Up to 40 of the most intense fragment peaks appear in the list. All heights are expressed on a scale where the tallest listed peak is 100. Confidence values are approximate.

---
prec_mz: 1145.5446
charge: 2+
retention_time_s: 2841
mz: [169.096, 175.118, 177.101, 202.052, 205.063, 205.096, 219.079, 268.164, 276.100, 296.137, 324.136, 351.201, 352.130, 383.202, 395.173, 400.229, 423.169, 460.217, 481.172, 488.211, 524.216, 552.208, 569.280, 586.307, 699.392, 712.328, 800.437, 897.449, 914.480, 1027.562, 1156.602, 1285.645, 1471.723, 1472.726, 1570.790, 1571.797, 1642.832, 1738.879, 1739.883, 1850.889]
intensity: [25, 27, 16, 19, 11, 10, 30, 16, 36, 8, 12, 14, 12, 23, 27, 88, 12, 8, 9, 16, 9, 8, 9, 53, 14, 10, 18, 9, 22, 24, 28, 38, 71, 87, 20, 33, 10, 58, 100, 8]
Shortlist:
1) AM[+15.9949]GFEPAVWEELNTIWPQR	confident
Calculated mass: 2289.0888 Da
Mass error: -6.2 ppm
Bonds covered: 15 of 18
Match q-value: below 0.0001
Measured neutral mass: 2289.075 Da
Fragment assignments: 175.118 [y1+]; 400.229 [y3+]; 586.307 [y4+]; 699.392 [y5+]; 800.437 [y6+]; 914.480 [y7+]; 1027.562 [y8+]; 1156.602 [y9+]; 1285.645 [y10+]; 1471.723 [y11+]; 1570.790 [y12+]; 1738.879 [y14+]; 219.079 [b2+]; 276.100 [b3+]; 423.169 [b4+]; 552.208 [b5+]; 383.202 [y3-NH3+]; 569.280 [y4-NH3+]; 897.449 [y7-NH3+]; 1850.889 [y15-NH3+]; 488.211 [b5-CH4SO+]; 395.173 [a4+]; 524.216 [a5+]; 169.096 [int. PA]; 177.101 [int. GF-CO]; 205.063 [int. M[+15.9949]G]; 205.096 [int. GF]; 268.164 [int. PAV]; 352.130 [int. M[+15.9949]GF]; 481.172 [int. M[+15.9949]GFE]; 712.328 [int. PAVWEE]; 1472.726 [y11+ iso1]; 1571.797 [y12+ iso1]; 1739.883 [y14+ iso1]

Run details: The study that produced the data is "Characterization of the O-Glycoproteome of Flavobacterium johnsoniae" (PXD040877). Species of origin: Flavobacterium johnsoniae UW101. Experimental condition: strain: UW101; material: soluble fraction; extract: SDS-PAGE gel bands, trypsin digest. Cleaved with trypsin. Instrument: Orbitrap Fusion Lumos.